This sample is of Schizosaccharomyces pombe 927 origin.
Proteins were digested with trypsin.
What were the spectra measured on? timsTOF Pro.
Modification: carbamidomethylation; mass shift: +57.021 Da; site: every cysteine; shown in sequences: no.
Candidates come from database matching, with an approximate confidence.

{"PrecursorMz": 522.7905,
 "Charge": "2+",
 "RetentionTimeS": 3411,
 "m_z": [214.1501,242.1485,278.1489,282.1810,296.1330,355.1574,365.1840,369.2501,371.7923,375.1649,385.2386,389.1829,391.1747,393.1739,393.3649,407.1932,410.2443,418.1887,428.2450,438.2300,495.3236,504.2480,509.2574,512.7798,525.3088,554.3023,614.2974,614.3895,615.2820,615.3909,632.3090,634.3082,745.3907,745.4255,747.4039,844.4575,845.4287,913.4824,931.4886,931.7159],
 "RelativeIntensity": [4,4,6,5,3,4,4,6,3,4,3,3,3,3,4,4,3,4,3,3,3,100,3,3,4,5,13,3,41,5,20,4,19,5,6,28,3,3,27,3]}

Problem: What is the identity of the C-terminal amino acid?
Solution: Lysine, i.e. K.

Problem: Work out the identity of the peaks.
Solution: 278.1489 y2 +MK; 407.1932 y3 +E; 504.2480 y4 +P; 632.3090 y5 +Q; 745.3907 y6 +I; 844.4575 y7 +V; 931.4886 y8 +S; 389.1829 y3-H2O; 614.2974 y5-H2O; 615.2820 y5-NH3; 913.4824 y8-H2O; 282.1810 b3-H2O; 242.1485 int(IQ); 355.1574 int(QPE)

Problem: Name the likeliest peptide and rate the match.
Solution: LSVIQPEMK (near certain)

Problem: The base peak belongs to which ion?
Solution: The signal at m/z 504.2480 is annotated y4: the last 4 residues (PEMK), charge 1+.